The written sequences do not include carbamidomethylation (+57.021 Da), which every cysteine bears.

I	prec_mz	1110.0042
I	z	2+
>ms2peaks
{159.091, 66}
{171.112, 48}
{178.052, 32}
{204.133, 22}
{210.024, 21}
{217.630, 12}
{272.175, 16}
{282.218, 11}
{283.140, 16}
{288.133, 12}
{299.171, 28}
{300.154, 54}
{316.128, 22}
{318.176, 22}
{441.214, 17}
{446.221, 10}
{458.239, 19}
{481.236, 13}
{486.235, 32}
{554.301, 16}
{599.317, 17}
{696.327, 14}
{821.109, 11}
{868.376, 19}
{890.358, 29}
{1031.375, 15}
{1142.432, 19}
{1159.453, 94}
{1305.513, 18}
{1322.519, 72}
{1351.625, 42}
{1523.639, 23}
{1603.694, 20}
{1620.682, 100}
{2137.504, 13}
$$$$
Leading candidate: GLEWIGQIYPGDGDTNYNGK + a sodium ion in place of a proton (+21.982 Da) (site open) 0.90
Labelled peaks:
1620.682  y15
1159.453  y11
1322.519  y12
159.091  immonium W
300.154  b3
171.112  b2
1351.625  b12
486.235  b4
299.171  int. IGQ
204.133  y2
316.128  int. EW
318.176  y3
868.376  y8
458.239  a4
1142.432  y11-NH3
599.317  b5
696.327  y6
481.236  y4
288.133  int. EW-CO

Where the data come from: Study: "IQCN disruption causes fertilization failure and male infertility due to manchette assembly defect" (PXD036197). organism=Mus musculus. Sample details: strain: C57BL/6J; material: testis; time: 8 weeks of age; extract: calmodulin immunoprecipitation eluate. For digestion, trypsin was used. Measurements were performed with Q Exactive HF as the instrument. Charge deconvolution was applied to those fragments whose charge was readable.